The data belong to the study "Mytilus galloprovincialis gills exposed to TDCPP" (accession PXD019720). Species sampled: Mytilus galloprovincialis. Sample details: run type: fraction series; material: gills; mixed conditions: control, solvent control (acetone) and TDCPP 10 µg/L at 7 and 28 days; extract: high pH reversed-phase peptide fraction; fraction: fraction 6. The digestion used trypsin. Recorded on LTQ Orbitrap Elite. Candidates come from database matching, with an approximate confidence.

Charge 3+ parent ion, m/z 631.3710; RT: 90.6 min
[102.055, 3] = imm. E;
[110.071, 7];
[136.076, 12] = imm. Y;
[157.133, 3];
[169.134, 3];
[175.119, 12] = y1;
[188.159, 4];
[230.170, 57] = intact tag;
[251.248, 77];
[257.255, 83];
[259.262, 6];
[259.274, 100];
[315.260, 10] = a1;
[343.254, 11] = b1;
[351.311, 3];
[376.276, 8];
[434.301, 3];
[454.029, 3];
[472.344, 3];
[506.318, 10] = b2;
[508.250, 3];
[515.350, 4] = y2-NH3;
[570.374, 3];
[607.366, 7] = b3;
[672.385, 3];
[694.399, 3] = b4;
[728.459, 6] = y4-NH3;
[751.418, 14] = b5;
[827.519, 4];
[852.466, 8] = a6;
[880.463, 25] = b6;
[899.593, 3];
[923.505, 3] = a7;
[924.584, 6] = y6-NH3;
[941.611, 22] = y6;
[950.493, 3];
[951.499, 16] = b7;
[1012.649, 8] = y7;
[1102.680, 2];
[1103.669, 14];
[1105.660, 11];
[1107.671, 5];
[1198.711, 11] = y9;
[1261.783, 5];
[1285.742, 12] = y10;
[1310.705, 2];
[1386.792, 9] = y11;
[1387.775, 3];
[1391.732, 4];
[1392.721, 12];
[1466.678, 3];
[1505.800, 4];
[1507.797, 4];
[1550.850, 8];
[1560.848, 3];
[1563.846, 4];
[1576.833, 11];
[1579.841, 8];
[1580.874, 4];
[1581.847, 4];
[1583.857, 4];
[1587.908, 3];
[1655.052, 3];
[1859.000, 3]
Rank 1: [TMT6plex]-LYTSGEAPVNVK[TMT6plex]R, 99%
Formula: C79[13C]8H144N20[15N]2O24
Calculated mass: 1891.0933 Da
Share of listed intensity explained: 38%
Bond coverage: 8 of 12
Observed mass: 1891.091 Da